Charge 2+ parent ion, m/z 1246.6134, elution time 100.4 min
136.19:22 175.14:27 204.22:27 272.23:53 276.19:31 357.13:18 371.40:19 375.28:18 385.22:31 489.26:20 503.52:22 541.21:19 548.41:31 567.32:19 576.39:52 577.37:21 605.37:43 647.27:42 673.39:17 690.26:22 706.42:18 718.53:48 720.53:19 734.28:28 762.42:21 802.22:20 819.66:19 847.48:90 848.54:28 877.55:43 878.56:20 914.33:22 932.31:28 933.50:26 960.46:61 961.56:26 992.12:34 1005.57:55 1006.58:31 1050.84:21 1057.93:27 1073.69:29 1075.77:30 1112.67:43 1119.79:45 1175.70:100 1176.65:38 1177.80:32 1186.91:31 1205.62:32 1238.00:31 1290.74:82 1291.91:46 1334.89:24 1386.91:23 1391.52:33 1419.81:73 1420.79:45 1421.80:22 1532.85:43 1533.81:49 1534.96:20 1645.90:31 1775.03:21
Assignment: AAEIYGLEILEDGIQDDASNVTR (prob. 99%)
Mods: none
Formula: C106H170N28O41
Calculated mass: 2491.2078 Da
Cleavages seen: 19 of 22
Marked peaks: y1 = 175.14, y2 = 276.19, y3 = 375.28, y4 = 489.26, y5 = 576.39, y6 = 647.27, y7 = 762.42, y8 = 877.55, y9 = 1005.57, y11 = 1175.70, y12 = 1290.74, y13 = 1419.81, y14 = 1532.85, y15 = 1645.90, y16 = 1775.03, b3 = 272.23, b4 = 385.22, b5 = 548.41, b6 = 605.37, b7 = 718.53, b8 = 847.48, b10 = 1073.69, a8 = 819.66, precursor-H2O 2+ = 1238.00, Imm-Y = 136.19, b8 isotope = 848.54, y8 isotope = 878.56, y9 isotope = 1006.58, y11 isotope = 1176.65, y12 isotope = 1291.91, y13 isotope = 1420.79, y14 isotope = 1533.81

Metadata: Derived from Arabidopsis thaliana. Sample conditions: material: seedlings; time: 10 days old. Enzymatic digestion was performed using trypsin. Which instrument? Orbitrap Fusion. Fragment m/z values are accurate only to about 0.5.